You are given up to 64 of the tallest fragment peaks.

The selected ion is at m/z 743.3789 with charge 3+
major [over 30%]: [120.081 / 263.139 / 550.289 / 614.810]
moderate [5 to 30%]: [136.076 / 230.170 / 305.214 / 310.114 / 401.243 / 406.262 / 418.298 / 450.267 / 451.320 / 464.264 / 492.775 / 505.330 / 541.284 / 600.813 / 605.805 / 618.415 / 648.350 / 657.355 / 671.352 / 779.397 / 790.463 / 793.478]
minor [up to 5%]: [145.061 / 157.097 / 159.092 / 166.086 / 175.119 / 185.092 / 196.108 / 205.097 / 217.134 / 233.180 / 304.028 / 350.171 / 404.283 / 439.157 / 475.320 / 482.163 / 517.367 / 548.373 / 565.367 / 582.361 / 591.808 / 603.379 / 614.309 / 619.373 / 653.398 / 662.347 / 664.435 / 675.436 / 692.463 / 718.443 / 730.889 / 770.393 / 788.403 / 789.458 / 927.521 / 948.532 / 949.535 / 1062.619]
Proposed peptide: [TMTpro]-TVIGDHGDELFSVFGSPF (0.50); [TMTpro]-TVIGDHGDEIFSVFGSPF (0.50)
Peak assignments, taking the likeliest candidate:
mz,ion
120.081,immonium F
145.061,int(GS)
157.097,int(SP-28)
166.086,y1
185.092,int(SP)
205.097,int(FG)
263.139,y2
305.214,intact tag
310.114,int(GDH)
350.171,y3
406.262,b1
439.157,int(HGDE)
464.264,b6^2
492.775,b7^2
505.330,b2
541.284,b8-18^2
550.289,b8^2
605.805,b9-18^2
614.810,b9^2
618.415,b3
662.347,b10-18^2
671.352,b10^2
675.436,b4
779.397,b12-18^2
788.403,b12^2
790.463,b5
927.521,b6

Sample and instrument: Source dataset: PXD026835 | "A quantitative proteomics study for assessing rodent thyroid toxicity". The sample comes from Rattus norvegicus. Recorded for this sample: strain: Wistar (RjHan:WI), male; material: liver; fraction: 1. Protease used: trypsin. Fragmentation: HCD; instrument: Q Exactive HF.